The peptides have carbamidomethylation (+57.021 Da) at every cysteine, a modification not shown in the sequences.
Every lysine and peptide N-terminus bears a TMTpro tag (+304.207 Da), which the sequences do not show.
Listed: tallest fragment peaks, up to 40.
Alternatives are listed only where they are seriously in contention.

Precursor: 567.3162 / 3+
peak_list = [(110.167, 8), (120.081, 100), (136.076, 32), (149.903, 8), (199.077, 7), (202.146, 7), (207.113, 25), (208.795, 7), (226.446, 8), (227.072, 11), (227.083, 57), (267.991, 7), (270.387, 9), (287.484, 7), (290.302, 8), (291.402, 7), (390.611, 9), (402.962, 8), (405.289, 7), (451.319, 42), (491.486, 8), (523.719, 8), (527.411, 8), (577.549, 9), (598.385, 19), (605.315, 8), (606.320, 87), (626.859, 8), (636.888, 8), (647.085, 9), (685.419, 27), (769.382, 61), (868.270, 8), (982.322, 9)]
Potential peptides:
#1 WDYVFSFK (confidence 0.95)
Calculated mass: 1698.9267 Da | Intensity explained: 57% | Cleavages seen: 5 of 7 | Neutral mass: 1698.927 Da | Stretches of unproven order: W1-D2, V4-F5
Annotation: 120.081 [imm. F], 136.076 [imm. Y], 451.319 [y1], 598.385 [y2], 606.320 [b2], 685.419 [y3], 769.382 [b3]

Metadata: Digested with trypsin. Mass spectrometer used: Orbitrap Exploris 480. The software merged each recognised isotope cluster into one peak at charge 1.